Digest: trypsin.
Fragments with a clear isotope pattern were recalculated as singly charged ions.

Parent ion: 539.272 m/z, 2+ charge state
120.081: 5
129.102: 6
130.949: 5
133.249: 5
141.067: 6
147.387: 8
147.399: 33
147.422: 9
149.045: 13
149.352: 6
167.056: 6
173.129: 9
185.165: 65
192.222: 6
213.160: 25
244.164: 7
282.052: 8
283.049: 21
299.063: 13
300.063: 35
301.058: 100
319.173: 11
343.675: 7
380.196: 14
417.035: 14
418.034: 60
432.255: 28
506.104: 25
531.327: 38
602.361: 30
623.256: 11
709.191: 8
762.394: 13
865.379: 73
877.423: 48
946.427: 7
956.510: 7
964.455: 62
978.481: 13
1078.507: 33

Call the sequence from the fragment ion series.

In neutral form, the 2+ precursor at m/z 539.272 has a mass of 1076.529 Da.

y-ion series, C-terminus onward, starting at 19.018 (water plus a proton):
y 319.173: +300.155 = an unresolved gap
y 432.255: +113.082 = L/I
y 531.327: +99.072 = V
y 602.361: +71.034 = A
y 762.394: +160.033 = C(+57.02)
y 877.423: +115.029 = D
y 964.455: +87.032 = S
From: last y ion; to: whole peptide (MH+); difference: 113.08 = L/I

The steps fix LSDC[Carbamidomethyl]AVL[300.155 Da], where a mass stands for residues that they leave open. Any L could be I.

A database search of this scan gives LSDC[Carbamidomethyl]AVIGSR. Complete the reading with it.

300.155 = GSR (calculated 300.155)
Calculated mass 1076.528 Da; observed 1076.529 Da.

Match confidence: 0.99
Annotated peaks: 964.455 = y9, 877.423 = y8, 531.327 = y5, 602.361 = y6, 432.255 = y4, 762.394 = y7, 319.173 = y3, 173.129 = a2